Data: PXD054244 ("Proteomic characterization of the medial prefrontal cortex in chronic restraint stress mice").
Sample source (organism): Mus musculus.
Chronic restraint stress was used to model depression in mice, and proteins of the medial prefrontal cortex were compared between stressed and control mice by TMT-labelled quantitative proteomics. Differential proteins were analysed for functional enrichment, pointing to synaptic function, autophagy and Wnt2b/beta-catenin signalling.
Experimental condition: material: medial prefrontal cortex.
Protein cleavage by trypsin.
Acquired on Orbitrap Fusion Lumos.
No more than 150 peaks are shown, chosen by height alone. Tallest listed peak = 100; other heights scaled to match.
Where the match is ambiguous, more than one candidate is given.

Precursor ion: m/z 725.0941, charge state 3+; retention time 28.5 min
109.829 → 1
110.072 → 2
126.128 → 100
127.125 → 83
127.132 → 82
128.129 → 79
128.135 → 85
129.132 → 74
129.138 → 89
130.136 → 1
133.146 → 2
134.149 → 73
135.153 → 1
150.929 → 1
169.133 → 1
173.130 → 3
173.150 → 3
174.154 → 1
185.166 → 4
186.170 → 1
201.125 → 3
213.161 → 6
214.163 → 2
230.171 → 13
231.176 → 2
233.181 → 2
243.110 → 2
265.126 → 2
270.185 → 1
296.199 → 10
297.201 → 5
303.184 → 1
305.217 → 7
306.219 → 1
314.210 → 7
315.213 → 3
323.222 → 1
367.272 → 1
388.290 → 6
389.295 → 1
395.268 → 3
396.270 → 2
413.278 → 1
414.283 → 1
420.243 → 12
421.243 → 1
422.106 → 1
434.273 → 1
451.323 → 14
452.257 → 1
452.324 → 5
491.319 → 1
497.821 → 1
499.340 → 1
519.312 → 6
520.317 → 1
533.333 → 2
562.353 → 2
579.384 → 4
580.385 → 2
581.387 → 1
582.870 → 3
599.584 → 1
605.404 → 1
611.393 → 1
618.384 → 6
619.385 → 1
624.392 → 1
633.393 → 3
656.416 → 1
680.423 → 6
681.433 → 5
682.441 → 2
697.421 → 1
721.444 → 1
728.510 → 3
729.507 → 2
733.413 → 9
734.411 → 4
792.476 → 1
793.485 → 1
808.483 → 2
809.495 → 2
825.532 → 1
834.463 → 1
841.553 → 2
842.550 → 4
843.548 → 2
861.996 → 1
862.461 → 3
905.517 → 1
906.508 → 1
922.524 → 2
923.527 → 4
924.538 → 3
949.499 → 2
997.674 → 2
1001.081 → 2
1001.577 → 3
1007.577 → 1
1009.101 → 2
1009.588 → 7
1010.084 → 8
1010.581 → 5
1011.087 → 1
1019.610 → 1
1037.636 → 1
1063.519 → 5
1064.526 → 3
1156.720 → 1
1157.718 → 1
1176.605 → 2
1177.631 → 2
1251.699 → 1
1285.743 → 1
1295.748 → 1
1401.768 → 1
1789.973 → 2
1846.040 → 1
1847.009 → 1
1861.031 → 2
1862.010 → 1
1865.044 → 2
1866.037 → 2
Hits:
- [+304.2071]-DVVDESNINK[+304.2071]K[+304.2071] [0.99]
Formula: C76[13C]21H164N18[15N]6O30
Intensity explained: 78%
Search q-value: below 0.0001
Protein: Neurofibromin (Nf1, Q04690)
Measured neutral mass: 2172.260 Da
Ions assigned:
ion	m/z
reporter	126.13
reporter	129.14
reporter	128.14
reporter	127.13
reporter	127.13
reporter	128.13
reporter	129.13
reporter	134.15
y1	451.32
b1	420.24
b4	733.41
whole tag	305.22
b2	519.31
b3	618.38
y1 iso1	452.32
b7	1063.52
b4 iso1	734.41
b5	862.46
b7 iso1	1064.53
b8	1176.61
y3	997.67
b6	949.50
reporter	133.15
whole tag iso1	306.22
b3 iso1	619.39
a5	834.46
b10^2	862.00
b1 iso1	421.24
b2 iso1	520.32
reporter	135.15
a2	491.32
reporter	130.14
y3^2	499.34
y6^2	656.42